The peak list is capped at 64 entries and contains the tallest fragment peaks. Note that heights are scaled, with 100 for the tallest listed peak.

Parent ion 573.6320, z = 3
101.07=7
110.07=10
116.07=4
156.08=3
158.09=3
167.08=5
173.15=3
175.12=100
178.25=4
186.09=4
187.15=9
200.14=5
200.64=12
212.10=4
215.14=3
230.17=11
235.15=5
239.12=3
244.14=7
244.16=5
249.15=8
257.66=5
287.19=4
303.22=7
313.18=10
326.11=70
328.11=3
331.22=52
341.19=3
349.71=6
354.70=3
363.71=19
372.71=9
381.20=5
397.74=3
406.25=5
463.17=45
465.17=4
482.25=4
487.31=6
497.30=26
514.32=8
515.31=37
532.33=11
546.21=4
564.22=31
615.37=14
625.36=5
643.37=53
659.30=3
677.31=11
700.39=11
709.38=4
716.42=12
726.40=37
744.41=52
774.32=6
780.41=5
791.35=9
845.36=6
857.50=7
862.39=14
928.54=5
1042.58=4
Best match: (tmt)-TPSQTLANLTHC(triox)R - 90%
Monoisotopic mass: 1717.8620 Da; Error: +7.1 ppm; Bond coverage: 11 of 12; Source protein: CO dehydrogenase/acetyl-CoA synthase delta subunit, TIM barrel (Dhaf_2796, B8FXA1); Precursor neutral mass: 1717.874 Da; Residues whose order the peaks leave open: P2-S3
Peak assignments:
  101.07 Imm-Q
  110.07 Imm-H
  158.09 y1-NH3
  175.12 y1
  186.09 AN internal
  187.15 TL-CO internal
  215.14 TL internal
  230.17 whole tag
  239.12 TH internal
  303.22 a1
  326.11 y2
  331.22 b1
  463.17 y3
  487.31 a3
  497.30 b3-H2O
  515.31 b3
  546.21 y4-H2O
  564.22 y4
  615.37 a4
  625.36 b4-H2O
  643.37 b4
  659.30 y5-H2O
  677.31 y5
  716.42 a5
  726.40 b5-H2O
  744.41 b5
  774.32 y6-NH3
  791.35 y6
  845.36 y7-NH3
  857.50 b6
  862.39 y7
  928.54 b7
  1042.58 b8

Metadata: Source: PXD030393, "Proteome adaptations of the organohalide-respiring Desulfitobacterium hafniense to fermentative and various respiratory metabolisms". The specimen is from Desulfitobacterium hafniense DCB-2. Sample details: strain: DCB-2; material: cells; extract: OFF-Gel peptide fraction; fraction: 10. Digestion of the proteins employed trypsin. Acquisition details: instrument Orbitrap Fusion Lumos, fragmentation HCD.